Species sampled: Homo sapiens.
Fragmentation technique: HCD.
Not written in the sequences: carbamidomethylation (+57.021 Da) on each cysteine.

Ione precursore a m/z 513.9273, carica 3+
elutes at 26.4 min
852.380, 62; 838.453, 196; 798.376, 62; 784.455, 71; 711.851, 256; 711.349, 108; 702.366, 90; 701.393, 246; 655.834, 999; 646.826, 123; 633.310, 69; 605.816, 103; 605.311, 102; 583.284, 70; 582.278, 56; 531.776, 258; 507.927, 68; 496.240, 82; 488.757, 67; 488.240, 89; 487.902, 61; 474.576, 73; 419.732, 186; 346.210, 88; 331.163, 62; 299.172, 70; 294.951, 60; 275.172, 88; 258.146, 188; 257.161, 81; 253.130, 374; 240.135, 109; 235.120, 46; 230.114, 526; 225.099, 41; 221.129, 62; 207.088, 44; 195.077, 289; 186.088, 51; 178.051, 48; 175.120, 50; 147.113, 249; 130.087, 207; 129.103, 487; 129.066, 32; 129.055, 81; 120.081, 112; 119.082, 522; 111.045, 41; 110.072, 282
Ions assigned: {"147.11": "y1", "275.17": "y2", "346.21": "y3", "701.39": "y6", "838.45": "y7", "419.73": "y7^2", "531.78": "y9^2", "605.31": "y10^2", "655.83": "y11^2", "230.11": "b2", "331.16": "b3", "633.31": "b11^2", "129.10": "y1-18", "130.09": "y1-17", "257.16": "y2-18", "258.15": "y2-17", "646.83": "y11-18^2", "711.35": "y12-17^2", "507.93": "p-18^3", "207.09": "int SH-18", "225.10": "int SH", "110.07": "imm. H", "120.08": "imm. F", "605.82": "y10^2 M+1"}
Peptide call: TQTFSHHNQLAQK, probability 99%
Mods: none; Share of listed intensity explained: 63%; Backbone bonds with an ion: 8 of 12; Stretches of unproven order: T1-Q2, S5-H6, N8-L10